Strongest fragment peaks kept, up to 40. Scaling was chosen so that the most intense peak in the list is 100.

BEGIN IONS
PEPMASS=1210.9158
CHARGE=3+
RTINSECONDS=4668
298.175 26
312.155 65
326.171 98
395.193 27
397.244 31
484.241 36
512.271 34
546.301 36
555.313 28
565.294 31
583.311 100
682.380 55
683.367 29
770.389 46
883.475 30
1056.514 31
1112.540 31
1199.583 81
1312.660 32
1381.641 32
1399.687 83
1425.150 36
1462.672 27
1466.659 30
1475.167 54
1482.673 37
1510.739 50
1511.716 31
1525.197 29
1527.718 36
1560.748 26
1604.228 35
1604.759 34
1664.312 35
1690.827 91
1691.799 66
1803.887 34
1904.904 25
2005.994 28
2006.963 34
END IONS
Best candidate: VPDLSAVTSADYDQYTTLYQSLSNDISHHYVK - 99%
Modified residues: none | Bond coverage: 17 of 31 | Protein's organism: Drosophila melanogaster | Precursor neutral mass: 3629.726 Da | Residues the ladder does not order: V1-D3, L4-S5, T8-D11, Y12-Q14, Y19-Q20, N24-D25, H29-K32
Peak annotations:
ion	m/z
b_3	312.16
internal PDL	326.17
internal PDLSA	484.24
b_5	512.27
y_4	546.30
a_6	555.31
b_6-18	565.29
b_6	583.31
b_7	682.38
y_5	683.37
y_6	770.39
y_7	883.48
b_11	1056.51
y_9	1112.54
y_10	1199.58
y_11	1312.66
y_12	1399.69
b_14	1462.67
y_25-17^2+	1466.66
y_25^2+	1475.17
y_13-17	1510.74
y_14	1690.83
y_15	1803.89
y_17	2005.99

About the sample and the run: Material from Drosophila melanogaster was analysed. Experimental condition: material: flight muscle. Enzyme used for proteolysis: trypsin. Spectra were recorded on Q Exactive HF using HCD fragmentation.